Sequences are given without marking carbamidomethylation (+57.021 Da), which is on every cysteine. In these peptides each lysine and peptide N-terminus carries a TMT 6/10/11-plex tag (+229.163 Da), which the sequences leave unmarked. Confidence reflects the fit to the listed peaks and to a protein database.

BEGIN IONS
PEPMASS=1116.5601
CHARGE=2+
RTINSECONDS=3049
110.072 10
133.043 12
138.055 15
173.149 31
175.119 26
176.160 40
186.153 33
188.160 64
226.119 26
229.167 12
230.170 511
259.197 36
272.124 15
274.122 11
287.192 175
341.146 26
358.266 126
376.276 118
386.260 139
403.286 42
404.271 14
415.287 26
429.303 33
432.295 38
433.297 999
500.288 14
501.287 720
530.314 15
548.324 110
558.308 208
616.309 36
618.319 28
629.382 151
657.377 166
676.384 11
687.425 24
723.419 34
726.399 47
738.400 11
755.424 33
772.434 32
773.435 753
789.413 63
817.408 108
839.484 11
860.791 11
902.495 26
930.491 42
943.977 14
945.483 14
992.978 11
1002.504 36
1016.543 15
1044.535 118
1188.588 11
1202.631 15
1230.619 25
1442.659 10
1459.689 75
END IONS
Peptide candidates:
  GVDGVCLNWGGDPQDGK, 0.99
Mods: only the fixed ones; Elemental formula: C90[13C]8H152N24[15N]2O31S; Precursor error: +0.4 ppm; Share of listed intensity explained: 88%; Cleavages seen: 15 of 16; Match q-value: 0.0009; From protein: Pre-B-cell leukemia transcription factor-interacting protein 1 (Pbxip1, Q3TVI8); Location: 348-364; Protein's organism: Mus musculus; Observed mass: 2231.106 Da; Order not shown by the fragments: G11-D12
Ion assignments: [(133.043, "C(cam) immonium"), (226.119, "internal PQ"), (230.170, "cleaved tag"), (259.197, "a(1)"), (272.124, "internal VDG"), (274.122, "internal CL"), (287.192, "b(1)"), (341.146, "internal DPQ"), (358.266, "a(2)"), (376.276, "y(1)"), (386.260, "b(2)"), (415.287, "y(2)-H2O"), (433.297, "y(2)"), (501.287, "b(3)"), (530.314, "y(3)-H2O"), (548.324, "y(3)"), (558.308, "b(4)"), (629.382, "a(5)"), (657.377, "b(5)"), (676.384, "y(4)"), (755.424, "y(5)-H2O"), (773.435, "y(5)"), (789.413, "a(6)"), (817.408, "b(6)"), (902.495, "a(7)"), (930.491, "b(7)"), (945.483, "y(7)"), (1002.504, "y(8)"), (1016.543, "a(8)"), (1044.535, "b(8)"), (1188.588, "y(9)"), (1230.619, "b(9)"), (1442.659, "b(12)-NH3"), (1459.689, "b(12)")]

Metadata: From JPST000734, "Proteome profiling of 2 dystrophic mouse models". The sample derives from Mus musculus. Experimental condition: strain: C57BL/6 background; material: tibialis anterior muscle; health: mixed: healthy and Duchenne muscular dystrophy models; multiplexed genotypes: wild type, mdx, mdx52 (3 mice each); fraction: IEF fraction 08. Digestion of the proteins employed trypsin. How were the spectra acquired? On Q Exactive, using HCD.